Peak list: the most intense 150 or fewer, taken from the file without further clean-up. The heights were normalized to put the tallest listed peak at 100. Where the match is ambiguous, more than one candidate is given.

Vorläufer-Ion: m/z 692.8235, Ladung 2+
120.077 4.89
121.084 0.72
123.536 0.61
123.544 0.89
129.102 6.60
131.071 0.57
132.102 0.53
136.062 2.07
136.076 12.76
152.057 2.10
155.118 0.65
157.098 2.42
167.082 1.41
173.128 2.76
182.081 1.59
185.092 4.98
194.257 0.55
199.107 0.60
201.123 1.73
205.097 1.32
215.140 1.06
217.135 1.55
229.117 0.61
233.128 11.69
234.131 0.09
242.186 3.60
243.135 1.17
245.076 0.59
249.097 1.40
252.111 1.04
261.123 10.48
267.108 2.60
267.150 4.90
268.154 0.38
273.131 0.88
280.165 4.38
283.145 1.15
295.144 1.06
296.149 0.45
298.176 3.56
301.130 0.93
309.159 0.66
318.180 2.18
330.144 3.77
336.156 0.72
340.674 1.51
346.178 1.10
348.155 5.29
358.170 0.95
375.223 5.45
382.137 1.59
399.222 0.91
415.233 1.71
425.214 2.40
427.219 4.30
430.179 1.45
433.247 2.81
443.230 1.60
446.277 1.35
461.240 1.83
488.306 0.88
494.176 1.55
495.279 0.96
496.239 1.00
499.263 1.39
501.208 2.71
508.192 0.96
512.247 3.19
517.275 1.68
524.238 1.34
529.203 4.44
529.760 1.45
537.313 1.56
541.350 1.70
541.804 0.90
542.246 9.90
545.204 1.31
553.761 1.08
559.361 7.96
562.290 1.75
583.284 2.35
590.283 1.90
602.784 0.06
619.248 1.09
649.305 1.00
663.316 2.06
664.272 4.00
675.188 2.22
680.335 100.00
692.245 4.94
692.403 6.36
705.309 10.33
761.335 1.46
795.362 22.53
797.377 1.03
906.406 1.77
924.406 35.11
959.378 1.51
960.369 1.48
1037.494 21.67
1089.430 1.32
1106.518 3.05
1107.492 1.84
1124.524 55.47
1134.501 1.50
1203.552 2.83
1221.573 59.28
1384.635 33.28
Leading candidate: YPSLEDPASSRY - firm, 99%
Calculated mass: 1383.6307 Da
Matched intensity: 79%
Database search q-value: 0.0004
Measured neutral mass: 1383.632 Da
Fragment matches: Y immonium at 136.076, internal PS-CO at 157.098, internal PS-H2O at 167.082, internal SL-CO at 173.128, y1 at 182.081, internal PS at 185.092, internal SL at 201.123, internal LE-CO at 215.140, a2 at 233.128, a2 iso1 at 234.131, internal LE at 243.135, internal ED at 245.076, b2 at 261.123, internal PSL-H2O at 280.165, internal PSL at 298.176, b3-H2O at 330.144, y6++ at 340.674, b3 at 348.155, y3 at 425.214, internal PSLE at 427.219, a4 at 433.247, b4-H2O at 443.230, b4 at 461.240, internal PASSR at 499.263, y4 at 512.247, internal PSLED at 542.246, y10-H2O++ at 553.761, a5 at 562.290, y5 at 583.284, b5 at 590.283, y11-NH3++ at 602.784, y6-NH3 at 663.316, y6 at 680.335, b6 at 705.309, y7 at 795.362, y8-H2O at 906.406, y8 at 924.406, y9 at 1037.494, y10-H2O at 1106.518, y10-NH3 at 1107.492, y10 at 1124.524, b11 at 1203.552, y11 at 1221.573, precursor at 1384.635

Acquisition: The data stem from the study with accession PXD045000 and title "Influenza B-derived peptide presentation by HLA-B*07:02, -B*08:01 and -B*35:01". The specimen is from Homo sapiens. The sample: strain: C1R.B*35:01; material: B-lymphoblastoid cells; genotype: transfected with HLA-B*35:01; treatment: uninfected; extract: HLA class I peptides immunopurified with W6/32 antibody; fraction: pool 6. The peptides under study were measured in the absence of a protease digestion step. Instrument | Q Exactive.